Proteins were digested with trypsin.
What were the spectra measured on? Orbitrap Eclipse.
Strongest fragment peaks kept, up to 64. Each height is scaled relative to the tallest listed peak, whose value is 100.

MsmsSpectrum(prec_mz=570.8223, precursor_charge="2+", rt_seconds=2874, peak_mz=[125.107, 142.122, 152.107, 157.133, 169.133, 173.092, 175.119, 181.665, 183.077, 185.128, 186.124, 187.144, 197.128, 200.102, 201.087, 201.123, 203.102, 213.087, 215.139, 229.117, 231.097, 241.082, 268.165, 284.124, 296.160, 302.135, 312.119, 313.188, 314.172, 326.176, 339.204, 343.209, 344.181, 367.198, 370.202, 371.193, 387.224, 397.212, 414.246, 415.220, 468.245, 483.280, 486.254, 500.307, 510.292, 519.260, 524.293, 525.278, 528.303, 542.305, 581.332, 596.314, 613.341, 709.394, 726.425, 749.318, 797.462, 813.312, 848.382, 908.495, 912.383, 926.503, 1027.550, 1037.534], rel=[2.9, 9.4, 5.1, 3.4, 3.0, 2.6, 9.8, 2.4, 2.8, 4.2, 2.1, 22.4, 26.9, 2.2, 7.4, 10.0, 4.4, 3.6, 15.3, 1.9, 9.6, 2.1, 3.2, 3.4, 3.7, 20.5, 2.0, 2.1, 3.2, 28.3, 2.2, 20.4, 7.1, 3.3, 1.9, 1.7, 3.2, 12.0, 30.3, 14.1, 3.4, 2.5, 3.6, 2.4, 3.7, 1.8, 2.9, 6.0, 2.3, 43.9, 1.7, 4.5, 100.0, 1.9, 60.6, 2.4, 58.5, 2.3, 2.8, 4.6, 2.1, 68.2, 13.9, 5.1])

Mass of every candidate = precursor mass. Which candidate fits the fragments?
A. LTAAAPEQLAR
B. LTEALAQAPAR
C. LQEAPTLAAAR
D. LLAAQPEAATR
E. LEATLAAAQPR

Selected: B, LTEALAQAPAR.

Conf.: 0.99
Fragment assignments: AL-CO internal (157.133), EA-CO internal (173.092), y1 (175.119), EA-H2O internal (183.077), AL internal (185.128), a2 (187.144), b2-H2O (197.128), AQ internal (200.102), EA internal (201.087), TE-CO internal (203.102), TE-H2O internal (213.087), b2 (215.139), TE internal (231.097), TEA-H2O internal (284.124), EAL-H2O internal (296.160), TEA internal (302.135), LAQ internal (313.188), EAL internal (314.172), y3 (343.209), b3 (344.181), a4 (387.224), b4-H2O (397.212), y4 (414.246), b4 (415.220), a5 (500.307), b5-H2O (510.292), y5-NH3 (525.278), b5 (528.303), y5 (542.305), b6-H2O (581.332), y6-NH3 (596.314), y6 (613.341), b7-H2O (709.394), y7 (726.425), y8 (797.462), y9-H2O (908.495), y9 (926.503), y10 (1027.550)